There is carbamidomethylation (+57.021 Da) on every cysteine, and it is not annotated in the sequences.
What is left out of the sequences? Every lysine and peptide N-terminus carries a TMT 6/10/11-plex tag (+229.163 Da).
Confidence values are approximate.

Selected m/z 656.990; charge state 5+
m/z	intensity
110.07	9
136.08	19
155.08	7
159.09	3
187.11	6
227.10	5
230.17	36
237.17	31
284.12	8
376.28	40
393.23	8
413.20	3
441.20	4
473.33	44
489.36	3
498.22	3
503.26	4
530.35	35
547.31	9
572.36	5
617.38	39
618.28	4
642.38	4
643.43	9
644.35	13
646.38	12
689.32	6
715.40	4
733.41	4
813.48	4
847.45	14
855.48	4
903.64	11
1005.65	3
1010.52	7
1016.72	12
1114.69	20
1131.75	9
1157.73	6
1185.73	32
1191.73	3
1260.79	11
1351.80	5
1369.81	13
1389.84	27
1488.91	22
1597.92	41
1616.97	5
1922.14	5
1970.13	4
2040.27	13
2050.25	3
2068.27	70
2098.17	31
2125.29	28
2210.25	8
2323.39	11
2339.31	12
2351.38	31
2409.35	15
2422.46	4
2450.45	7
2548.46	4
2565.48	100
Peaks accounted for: 155.08: int. GP | 187.11: int. VS | 227.10: int. PE | 230.17: intact tag | 237.17: y2++ | 284.12: int. GPE | 376.28: y1+ | 413.20: int. PSLD | 441.20: int. PEVD | 473.33: y2+ | 530.35: y3+ | 617.38: y4+ | 644.35: b4+ | 1114.69: b6+ | 1157.73: a7+ | 1185.73: b7+ | 1351.80: b9-H2O+ | 1369.81: b9+ | 1597.92: b11+ | 2040.27: a13+ | 2050.25: b13-H2O+ | 2068.27: b13+ | 2125.29: b14+ | 2323.39: a16+ | 2351.38: b16+ | 2422.46: a17+ | 2450.45: b17+ | 2548.46: b18-NH3+ | 2565.48: b18+
Best hit: LEGDIKAPSLDIKGPEVDVSGPK
P(correct): 99%
Modifications: only the fixed ones
Theoretical neutral mass: 3279.9101 Da
Intensity explained: 68%
Backbone bonds with an ion: 14 of 22
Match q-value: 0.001
From protein: Neuroblast differentiation-associated protein AHNAK (AHNAK, Q09666)
Order taken from the database: L1-D4, I5-K6, P8-S9, L10-D11, I12-K13, P15-E16

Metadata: Species: Homo sapiens. Sample conditions: material: esophageal biopsy; multiplexed: Barrett's esophagus, paired adjacent normal and non-Barrett's control biopsies. The protein sample was treated with trypsin for digestion. Instrument = Q Exactive HF-X. Fragment peaks have been charge-reduced to 1+ wherever their charge could be determined.